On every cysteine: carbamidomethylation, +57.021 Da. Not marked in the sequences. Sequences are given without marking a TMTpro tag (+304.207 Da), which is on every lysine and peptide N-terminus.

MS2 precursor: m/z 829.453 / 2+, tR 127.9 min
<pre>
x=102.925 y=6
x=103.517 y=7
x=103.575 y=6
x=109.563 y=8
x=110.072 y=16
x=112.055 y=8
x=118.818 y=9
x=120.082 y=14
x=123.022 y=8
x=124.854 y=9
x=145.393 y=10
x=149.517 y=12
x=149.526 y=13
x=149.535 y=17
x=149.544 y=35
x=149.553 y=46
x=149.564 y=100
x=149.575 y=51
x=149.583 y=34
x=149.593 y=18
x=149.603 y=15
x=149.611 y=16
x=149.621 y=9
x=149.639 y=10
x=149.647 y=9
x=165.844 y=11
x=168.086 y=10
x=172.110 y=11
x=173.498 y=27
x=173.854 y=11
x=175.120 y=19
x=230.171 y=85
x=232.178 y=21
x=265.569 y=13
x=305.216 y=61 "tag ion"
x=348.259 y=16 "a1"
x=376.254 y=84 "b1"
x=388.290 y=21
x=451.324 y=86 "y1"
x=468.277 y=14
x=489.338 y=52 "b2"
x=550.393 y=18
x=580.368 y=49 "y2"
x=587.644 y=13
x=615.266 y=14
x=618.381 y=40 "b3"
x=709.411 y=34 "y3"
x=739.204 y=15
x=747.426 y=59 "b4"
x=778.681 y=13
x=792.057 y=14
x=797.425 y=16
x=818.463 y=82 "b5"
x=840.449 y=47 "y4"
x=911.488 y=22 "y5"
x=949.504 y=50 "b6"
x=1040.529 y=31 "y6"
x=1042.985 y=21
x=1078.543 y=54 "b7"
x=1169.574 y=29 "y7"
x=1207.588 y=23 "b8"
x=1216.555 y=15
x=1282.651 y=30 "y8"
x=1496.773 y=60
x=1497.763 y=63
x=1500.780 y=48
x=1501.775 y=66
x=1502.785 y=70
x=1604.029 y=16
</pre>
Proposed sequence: ALEEAMEQ[Deamidated]K
Estimated confidence: near certain
Modifications: deamidation on Q8
Elemental formula: C59[13C]14H122N12[15N]4O24S
Monoisotopic mass: 1656.8890 Da
Matched intensity: 42%
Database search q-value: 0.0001
Taxon: Mus musculus
Measured neutral mass: 1656.891 Da
Residues whose order the peaks leave open: none

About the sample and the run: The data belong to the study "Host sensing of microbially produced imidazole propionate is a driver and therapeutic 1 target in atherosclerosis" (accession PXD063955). Sample from Mus musculus. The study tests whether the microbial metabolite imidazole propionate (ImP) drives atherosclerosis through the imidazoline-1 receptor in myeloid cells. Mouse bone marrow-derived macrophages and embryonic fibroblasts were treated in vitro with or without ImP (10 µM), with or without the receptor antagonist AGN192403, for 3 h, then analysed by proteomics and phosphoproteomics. The protein sample was treated with trypsin for digestion. Acquisition details: instrument Orbitrap Fusion, fragmentation HCD.